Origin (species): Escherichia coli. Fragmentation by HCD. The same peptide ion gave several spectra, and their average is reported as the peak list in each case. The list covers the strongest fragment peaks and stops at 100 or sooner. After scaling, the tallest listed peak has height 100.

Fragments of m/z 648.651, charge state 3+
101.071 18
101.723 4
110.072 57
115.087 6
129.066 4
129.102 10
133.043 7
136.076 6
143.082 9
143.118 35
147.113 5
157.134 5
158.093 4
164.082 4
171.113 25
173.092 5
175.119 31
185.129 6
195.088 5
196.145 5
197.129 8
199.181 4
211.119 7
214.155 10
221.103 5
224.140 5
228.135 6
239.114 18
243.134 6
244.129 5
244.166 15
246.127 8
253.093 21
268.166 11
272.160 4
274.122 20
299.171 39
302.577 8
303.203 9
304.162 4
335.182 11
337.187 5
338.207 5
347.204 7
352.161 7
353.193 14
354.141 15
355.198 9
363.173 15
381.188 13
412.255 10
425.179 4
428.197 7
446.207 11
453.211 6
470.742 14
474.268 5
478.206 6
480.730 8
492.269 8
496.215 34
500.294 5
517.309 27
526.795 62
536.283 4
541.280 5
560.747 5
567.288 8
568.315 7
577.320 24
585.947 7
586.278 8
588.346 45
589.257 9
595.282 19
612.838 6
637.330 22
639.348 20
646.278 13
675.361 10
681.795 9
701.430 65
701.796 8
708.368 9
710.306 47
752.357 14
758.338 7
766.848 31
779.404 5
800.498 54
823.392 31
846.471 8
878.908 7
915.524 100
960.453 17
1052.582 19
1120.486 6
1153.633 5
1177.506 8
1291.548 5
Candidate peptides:
1. AVQLLGANGC[Carbamidomethyl]HADYAVER (confidence 99%)
Chemical formula: C82H130N26O27S; Residues the ladder does not order: A1-V2, A15-V16
Explained peaks: imm Q at 101.07 | imm H at 110.07 | imm C(cam) at 133.04 | imm Y at 136.08 | a2 at 143.12 | y1-NH3 at 158.09 | b2 at 171.11 | y1 at 175.12 | b3 at 299.17 | y2 at 304.16 | b4 at 412.26 | y4 at 474.27 | y8²⁺ at 480.73 | y9²⁺ at 560.75 | y10²⁺ at 589.26 | y5 at 637.33 | y11²⁺ at 646.28 | y12²⁺ at 681.80 | y13-NH3²⁺ at 701.80 | y13²⁺ at 710.31 | y6 at 752.36 | y14-NH3²⁺ at 758.34 | y14²⁺ at 766.85 | y7 at 823.39 | y16-NH3²⁺ at 878.91 | y8 at 960.45 | y9 at 1120.49 | y10 at 1177.51 | y11 at 1291.55